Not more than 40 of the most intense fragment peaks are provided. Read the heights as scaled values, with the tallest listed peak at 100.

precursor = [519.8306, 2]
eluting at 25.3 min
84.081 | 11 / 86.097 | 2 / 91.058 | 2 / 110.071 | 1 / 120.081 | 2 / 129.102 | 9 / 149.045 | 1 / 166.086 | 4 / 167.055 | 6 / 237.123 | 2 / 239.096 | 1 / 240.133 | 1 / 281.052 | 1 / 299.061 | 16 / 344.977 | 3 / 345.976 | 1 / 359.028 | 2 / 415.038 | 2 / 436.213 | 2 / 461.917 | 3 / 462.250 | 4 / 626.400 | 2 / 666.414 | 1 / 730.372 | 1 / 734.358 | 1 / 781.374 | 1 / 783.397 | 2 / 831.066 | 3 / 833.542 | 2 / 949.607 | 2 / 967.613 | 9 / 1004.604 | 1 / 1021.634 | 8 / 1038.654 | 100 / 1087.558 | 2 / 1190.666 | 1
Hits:
1) KQRPRLVAA, high
Elemental formula: C45H83N17O11
Calculated monoisotopic mass: 1037.6458 Da
Matched intensity: 56%
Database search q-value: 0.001
Protein match: Protein ecdysoneless homolog (ECD, O95905)
Protein positions: 222-230
Precursor neutral mass: 1037.647 Da
Order not shown by the fragments: K1-R3, P4-R5, L6-A8
Assigned peaks: 84.081: immonium K-NH3, 86.097: immonium L/I, 240.133: b2-NH3+, 626.400: y6+, 666.414: b5+, 949.607: b8+, 1038.654: parent+

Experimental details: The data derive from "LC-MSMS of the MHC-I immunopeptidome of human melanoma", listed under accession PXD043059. This one is from Homo sapiens. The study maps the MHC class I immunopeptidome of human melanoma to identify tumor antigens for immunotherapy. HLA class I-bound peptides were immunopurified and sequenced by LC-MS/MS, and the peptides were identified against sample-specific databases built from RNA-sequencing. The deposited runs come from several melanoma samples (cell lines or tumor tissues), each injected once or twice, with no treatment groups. Recorded for this sample: extract: MHC class I immunoprecipitated peptides. The peptides were not produced by a protease digestion step. Instrument of acquisition: orbitrap.